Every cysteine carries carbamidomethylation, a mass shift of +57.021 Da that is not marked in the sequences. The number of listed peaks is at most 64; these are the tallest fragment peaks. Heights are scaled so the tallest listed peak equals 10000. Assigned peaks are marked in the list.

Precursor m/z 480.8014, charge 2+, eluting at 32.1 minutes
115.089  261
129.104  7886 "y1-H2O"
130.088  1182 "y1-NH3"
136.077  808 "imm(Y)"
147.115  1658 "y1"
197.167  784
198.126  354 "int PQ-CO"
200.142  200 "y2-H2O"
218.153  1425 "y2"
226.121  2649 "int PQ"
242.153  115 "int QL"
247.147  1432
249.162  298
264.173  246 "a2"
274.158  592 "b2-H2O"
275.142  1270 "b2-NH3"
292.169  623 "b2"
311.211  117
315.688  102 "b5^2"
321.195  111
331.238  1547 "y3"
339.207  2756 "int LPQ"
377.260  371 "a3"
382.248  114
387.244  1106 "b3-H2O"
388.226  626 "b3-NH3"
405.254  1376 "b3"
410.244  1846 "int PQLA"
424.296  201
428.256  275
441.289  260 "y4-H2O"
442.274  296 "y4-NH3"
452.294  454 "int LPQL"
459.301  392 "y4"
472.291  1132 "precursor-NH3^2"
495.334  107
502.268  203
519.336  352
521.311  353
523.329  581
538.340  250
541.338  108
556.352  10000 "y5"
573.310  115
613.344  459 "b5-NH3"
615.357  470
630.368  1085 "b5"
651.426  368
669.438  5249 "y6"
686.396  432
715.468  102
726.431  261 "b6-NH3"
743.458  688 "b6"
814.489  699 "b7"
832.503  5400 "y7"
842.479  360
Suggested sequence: KYLPQLAK
Reliability: firm
Theoretical neutral mass: 959.5804 Da
Matched intensity: 88%
Bond coverage: 7 of 7
Species: Homo sapiens
Neutral mass: 959.588 Da
Stretches of unproven order: none

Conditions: Material from Homo sapiens was analysed. Spectra were acquired by HCD fragmentation.